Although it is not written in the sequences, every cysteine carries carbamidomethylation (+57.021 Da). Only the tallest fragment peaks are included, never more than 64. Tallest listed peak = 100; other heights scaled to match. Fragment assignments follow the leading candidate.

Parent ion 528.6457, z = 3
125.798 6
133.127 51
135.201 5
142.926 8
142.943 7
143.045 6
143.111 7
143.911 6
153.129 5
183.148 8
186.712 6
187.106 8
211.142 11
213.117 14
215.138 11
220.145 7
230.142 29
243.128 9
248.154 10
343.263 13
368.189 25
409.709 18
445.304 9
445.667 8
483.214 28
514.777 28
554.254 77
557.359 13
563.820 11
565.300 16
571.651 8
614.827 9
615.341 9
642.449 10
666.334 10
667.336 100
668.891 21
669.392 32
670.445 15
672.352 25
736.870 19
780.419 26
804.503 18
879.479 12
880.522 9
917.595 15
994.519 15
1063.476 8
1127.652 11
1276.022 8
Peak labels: y6 = 667.336 | y5 = 554.254 | y1-H2O = 133.127 | y12(2+) 13C = 669.392 | b2-H2O = 230.142 | y4 = 483.214 | y7 = 780.419 | y3 = 368.189 | y12(2+) = 668.891 | b7 = 804.503 | int. PLK[+4.0251]DVI = 670.445 | b8 = 917.595 | y9 = 994.519 | int. K[+4.0251]PL = 343.263 | int. PLK[+4.0251]DV = 557.359 | y8 = 879.479 | y10(2+) = 563.820 | int. PL = 211.142 | b2 = 248.154 | int. PL-CO = 183.148
Assignment: DK[+4.0251]PLK[+4.0251]DVIIADCGK[+4.0251]
Chance of being right: 99%
Modifications: a SILAC label on K2, a SILAC label on K5 and a SILAC label on K14
Molecular formula: C68H106[2H]12N18O22S
Precursor mass error: +0.7 ppm
Explained intensity: 63%
Bonds covered: 9 of 13
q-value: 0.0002
Organism: Homo sapiens
Residues whose order the peaks leave open: D1-K2, P3-L4, C12-K14

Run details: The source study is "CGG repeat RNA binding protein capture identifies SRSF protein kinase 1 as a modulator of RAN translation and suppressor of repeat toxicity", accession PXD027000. Species of origin: Homo sapiens. Conditions of this sample: strain: HEK293T; material: cells; extract: FLAG pull-down of PP7-tagged RNA. Proteolysis: trypsin. These are HCD spectra acquired on Orbitrap Fusion.